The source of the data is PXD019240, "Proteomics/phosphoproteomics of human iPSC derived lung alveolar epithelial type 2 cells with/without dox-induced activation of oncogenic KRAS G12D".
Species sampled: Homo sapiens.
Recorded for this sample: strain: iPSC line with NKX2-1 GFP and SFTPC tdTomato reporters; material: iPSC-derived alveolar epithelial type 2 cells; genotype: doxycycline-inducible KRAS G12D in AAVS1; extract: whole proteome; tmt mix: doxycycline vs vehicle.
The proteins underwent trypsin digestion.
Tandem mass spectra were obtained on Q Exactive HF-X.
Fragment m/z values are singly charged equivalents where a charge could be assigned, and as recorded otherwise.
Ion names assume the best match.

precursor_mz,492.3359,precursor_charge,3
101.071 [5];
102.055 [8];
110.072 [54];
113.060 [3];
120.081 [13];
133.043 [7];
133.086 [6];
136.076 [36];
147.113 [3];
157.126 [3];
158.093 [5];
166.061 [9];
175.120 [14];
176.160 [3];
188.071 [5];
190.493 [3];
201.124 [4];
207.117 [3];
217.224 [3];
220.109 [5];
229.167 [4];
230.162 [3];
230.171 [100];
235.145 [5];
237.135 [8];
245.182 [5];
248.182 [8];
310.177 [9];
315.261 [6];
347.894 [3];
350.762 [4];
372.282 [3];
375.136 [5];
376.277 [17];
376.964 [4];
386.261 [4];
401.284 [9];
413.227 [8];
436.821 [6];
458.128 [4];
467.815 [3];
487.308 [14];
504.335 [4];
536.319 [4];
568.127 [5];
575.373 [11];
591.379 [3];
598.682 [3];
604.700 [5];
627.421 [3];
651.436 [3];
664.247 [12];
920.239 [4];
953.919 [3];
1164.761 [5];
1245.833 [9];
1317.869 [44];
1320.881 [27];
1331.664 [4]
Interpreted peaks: 101.07 = imm. Q; 230.17 = intact tag; 315.26 = a1; 350.76 = b2(2+); 376.28 = y1; 401.28 = b3(2+); 487.31 = y2-NH3; 504.34 = y2; 575.37 = y3
Sequence: (tmt)-IK(tmt)TVAQK(tmt)
Estimated confidence: good
Next best: nothing close
Formula: C59[13C]12H126N13[15N]3O16
Theoretical neutral mass: 1473.9851 Da
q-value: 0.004
Source protein: Eukaryotic translation initiation factor 5B (EIF5B, O60841)
Position in protein: 225-231
Neutral mass: 1473.986 Da
Residues whose order the peaks leave open: I1-K2